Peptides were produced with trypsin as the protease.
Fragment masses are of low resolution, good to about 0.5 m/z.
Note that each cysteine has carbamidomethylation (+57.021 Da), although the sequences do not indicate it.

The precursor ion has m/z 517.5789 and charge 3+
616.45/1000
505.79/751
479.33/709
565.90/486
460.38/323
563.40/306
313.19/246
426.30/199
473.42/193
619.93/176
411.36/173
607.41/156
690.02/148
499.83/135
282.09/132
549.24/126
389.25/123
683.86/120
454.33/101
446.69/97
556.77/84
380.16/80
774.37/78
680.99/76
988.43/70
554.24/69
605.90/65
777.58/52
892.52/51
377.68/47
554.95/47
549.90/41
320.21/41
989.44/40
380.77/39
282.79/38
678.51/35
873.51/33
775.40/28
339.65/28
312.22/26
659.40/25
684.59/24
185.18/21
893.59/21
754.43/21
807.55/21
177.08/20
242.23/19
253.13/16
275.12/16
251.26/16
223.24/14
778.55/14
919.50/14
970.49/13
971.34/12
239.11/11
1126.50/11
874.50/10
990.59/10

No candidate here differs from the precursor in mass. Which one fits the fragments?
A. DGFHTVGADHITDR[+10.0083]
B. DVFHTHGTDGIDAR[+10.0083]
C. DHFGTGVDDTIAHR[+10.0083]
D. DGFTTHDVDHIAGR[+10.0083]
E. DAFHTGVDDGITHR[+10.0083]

Candidate D, DGFTTHDVDHIAGR[+10.0083]. Compare the matched b and y ions: 5 for A, 4 for B, 4 for C, 22 for D and 3 for E.

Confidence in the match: 0.99
Peak annotations:
m/z 185.18: y1
m/z 313.19: y3
m/z 426.30: y4
m/z 563.40: y5
m/z 282.09: y5²⁺
m/z 678.51: y6
m/z 339.65: y6²⁺
m/z 777.58: y7
m/z 389.25: y7²⁺
m/z 892.52: y8
m/z 446.69: y8²⁺
m/z 565.90: y10²⁺
m/z 616.45: y11²⁺
m/z 411.36: y11³⁺
m/z 690.02: y12²⁺
m/z 460.38: y12³⁺
m/z 479.33: y13³⁺
m/z 320.21: b3
m/z 659.40: b6
m/z 774.37: b7
m/z 873.51: b8
m/z 988.43: b9
m/z 619.93: b11²⁺
m/z 683.86: b13²⁺
m/z 380.16: y7-H2O²⁺
m/z 556.77: y10-H2O²⁺
m/z 607.41: y11-H2O²⁺
m/z 680.99: y12-H2O²⁺
m/z 554.24: b10-H2O²⁺
m/z 775.40: b7 isotope
m/z 778.55: y7 isotope
m/z 893.59: y8 isotope
m/z 989.44: b9 isotope